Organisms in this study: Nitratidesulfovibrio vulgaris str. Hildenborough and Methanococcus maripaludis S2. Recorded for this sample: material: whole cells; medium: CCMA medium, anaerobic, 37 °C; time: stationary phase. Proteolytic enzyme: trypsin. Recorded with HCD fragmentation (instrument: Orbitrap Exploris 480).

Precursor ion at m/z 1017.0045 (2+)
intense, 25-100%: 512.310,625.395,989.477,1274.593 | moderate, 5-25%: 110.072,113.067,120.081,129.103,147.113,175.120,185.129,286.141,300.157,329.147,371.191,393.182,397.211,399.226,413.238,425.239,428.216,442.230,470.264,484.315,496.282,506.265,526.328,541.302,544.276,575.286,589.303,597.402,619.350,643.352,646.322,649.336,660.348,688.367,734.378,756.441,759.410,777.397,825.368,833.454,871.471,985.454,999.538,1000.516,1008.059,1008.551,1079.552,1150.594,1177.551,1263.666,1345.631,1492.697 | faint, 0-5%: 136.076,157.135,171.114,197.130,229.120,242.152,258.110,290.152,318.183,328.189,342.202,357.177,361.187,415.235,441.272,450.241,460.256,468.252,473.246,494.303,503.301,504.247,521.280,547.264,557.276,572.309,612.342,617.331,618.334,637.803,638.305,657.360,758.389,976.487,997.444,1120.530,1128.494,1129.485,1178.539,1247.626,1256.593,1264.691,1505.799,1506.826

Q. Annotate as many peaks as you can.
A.
  120.081 F immonium
  129.103 y1-H2O
  147.113 y1
  286.141 int DAV
  300.157 int ALD
  318.183 int AVF
  371.191 b4
  399.226 int LDAV
  442.230 b5
  450.241 y4
  504.247 y5-NH3
  521.280 y5
  541.302 b6
  637.803 y13++
  638.305 y13++ M+1
  649.336 y6
  688.367 b7
  759.410 b8
  777.397 y8
  989.477 y10
  1120.530 y11
  1177.551 y12
  1256.593 b13
  1274.593 y13
  1345.631 y14
  1492.697 y15

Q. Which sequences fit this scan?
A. AALDAVFAPGMPDGAQATAMK
Estimated confidence: almost certain, 99%
Another precursor seems to contribute: QTGKLELIASENFVSAAVR, charge 2, m/z 1017.06; its peaks: y1 175.120, b4 415.235, b6 657.360, y10 1079.552, y11 1150.594, y14 1505.799